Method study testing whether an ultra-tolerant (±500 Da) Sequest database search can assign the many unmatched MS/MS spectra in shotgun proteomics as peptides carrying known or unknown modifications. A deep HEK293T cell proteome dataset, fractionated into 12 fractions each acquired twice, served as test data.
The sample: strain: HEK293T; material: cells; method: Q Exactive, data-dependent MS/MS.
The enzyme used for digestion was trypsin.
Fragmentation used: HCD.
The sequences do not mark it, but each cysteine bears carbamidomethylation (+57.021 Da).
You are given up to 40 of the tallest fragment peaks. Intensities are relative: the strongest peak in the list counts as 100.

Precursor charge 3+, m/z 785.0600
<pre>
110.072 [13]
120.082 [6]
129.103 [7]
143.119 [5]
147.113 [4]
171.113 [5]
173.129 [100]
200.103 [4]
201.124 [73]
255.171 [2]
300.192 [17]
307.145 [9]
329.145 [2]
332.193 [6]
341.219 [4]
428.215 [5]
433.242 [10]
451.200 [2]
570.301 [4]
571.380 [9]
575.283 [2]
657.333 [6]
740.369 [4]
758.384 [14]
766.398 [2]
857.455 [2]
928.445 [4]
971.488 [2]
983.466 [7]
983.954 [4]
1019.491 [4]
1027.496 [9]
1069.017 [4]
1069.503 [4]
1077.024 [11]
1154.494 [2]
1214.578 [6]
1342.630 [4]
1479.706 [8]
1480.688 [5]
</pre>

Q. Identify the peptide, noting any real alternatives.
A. TVVAQEFVHQNENVTSHTGQK (prob. 0.99)

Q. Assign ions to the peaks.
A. 110.072: Imm-H, 120.082: Imm-F, 129.103: y1-H2O, 143.119: internal VA-CO, 147.113: y1, 171.113: internal VA, 173.129: a2, 200.103: internal AQ, 201.124: b2, 300.192: b3, 329.145: internal AQE, 332.193: y3, 428.215: internal VAQE, 433.242: y4, 570.301: y5, 657.333: y6, 740.369: y7-H2O, 758.384: y7, 857.455: y8, 971.488: y9, 983.466: y17-NH3(2+), 1027.496: y18(2+), 1077.024: y19(2+), 1214.578: y11, 1342.630: y12, 1479.706: y13

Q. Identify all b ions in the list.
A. b2 and b3.

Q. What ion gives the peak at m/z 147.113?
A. m/z 147.113 represents y1, namely the last residue (K), charge 1+.

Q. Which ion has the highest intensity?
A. m/z 173.129 is a2: the first 2 residues (TV), charge 1+, minus CO.

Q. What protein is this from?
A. NEDD4-binding protein 2 (N4BP2, Q86UW6), residues 1570 to 1590.